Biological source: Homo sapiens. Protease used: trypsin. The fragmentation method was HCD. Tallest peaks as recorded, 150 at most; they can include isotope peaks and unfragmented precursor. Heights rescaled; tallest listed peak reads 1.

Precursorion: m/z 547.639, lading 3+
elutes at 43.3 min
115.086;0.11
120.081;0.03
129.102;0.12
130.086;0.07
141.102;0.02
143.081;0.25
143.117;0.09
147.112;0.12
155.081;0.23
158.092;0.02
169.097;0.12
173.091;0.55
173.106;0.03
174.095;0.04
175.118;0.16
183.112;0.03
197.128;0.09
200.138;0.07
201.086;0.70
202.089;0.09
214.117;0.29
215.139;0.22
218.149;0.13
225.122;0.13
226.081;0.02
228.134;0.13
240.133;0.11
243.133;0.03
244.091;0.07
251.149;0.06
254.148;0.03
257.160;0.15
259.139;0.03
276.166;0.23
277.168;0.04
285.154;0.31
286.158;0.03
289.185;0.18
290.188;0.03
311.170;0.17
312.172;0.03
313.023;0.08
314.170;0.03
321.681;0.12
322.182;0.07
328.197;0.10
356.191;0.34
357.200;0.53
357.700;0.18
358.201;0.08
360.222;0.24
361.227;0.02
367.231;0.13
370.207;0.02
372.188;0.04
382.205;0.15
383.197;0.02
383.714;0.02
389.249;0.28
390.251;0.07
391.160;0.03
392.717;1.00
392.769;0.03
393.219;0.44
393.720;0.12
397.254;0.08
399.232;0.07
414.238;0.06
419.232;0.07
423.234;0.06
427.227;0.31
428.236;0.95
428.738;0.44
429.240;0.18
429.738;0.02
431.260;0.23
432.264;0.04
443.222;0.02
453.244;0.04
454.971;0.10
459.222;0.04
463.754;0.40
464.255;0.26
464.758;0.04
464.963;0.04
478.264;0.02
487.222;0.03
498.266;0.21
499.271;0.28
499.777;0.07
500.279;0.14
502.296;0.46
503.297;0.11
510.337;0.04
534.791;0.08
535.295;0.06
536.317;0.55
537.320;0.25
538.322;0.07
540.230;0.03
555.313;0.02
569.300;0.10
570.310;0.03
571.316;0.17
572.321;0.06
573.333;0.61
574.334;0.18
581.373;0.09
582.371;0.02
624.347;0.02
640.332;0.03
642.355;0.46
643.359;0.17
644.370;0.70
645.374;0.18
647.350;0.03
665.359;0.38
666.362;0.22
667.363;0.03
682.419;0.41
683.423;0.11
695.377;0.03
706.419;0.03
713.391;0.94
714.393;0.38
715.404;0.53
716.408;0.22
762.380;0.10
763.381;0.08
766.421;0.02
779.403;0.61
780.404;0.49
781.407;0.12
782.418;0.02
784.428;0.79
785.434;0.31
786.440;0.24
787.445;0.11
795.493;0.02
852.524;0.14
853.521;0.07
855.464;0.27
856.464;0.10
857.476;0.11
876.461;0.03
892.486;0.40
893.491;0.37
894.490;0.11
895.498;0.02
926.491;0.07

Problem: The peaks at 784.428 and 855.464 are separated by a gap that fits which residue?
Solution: Subtraction gives 71.036, which matches the residue mass of alanine (A) (71.037).

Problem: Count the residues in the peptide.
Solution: 19 residues in total.

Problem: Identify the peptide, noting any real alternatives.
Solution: [+43.0058]-KAPGTKGTAAAAAAAAAAK
ID confidence: almost certain, 99%

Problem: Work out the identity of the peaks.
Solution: internal AA-CO 115.09 | y(1)-H2O 129.10 | y(1)-NH3 130.09 | internal AP-CO 141.10 | internal AA 143.08 | y(1) 147.11 | internal PG 155.08 | internal AP 169.10 | internal TA 173.09 | internal TA iso1 174.10 | y(2)-H2O 200.14 | internal AAA 214.12 | y(2) 218.15 | internal AAAA 285.15 | internal AAAA iso1 286.16 | y(3) 289.19 | y(3) iso1 290.19 | y(4) 360.22 | y(4) iso1 361.23 | b(8)-H2O^2 383.71 | b(8)^2 392.72 | b(8)^2 iso1 393.22 | b(8)^2 iso2 393.72 | b(9)-H2O^2 419.23 | b(9)^2 428.24 | b(9)^2 iso1 428.74 | b(9)^2 iso2 429.24 | b(9)^2 iso3 429.74 | y(5) 431.26 | y(5) iso1 432.26 | b(10)^2 463.75 | b(10)^2 iso1 464.26 | b(10)^2 iso2 464.76 | b(5) 498.27 | b(11)^2 499.27 | b(11)^2 iso1 499.78 | y(6) 502.30 | y(6) iso1 503.30 | b(12)^2 534.79 | b(12)^2 iso1 535.30 | y(7) 573.33 | y(7) iso1 574.33 | y(16)-H2O^2 642.36 | y(8) 644.37 | y(8) iso1 645.37 | y(9) 715.40 | y(9) iso1 716.41 | b(8)-H2O 766.42 | b(8) 784.43 | b(8) iso1 785.43 | b(8) iso2 786.44 | b(8) iso3 787.45 | b(9) 855.46 | b(9) iso1 856.46 | y(11) 857.48

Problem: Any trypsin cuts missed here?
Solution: 2, located after K1 and K6.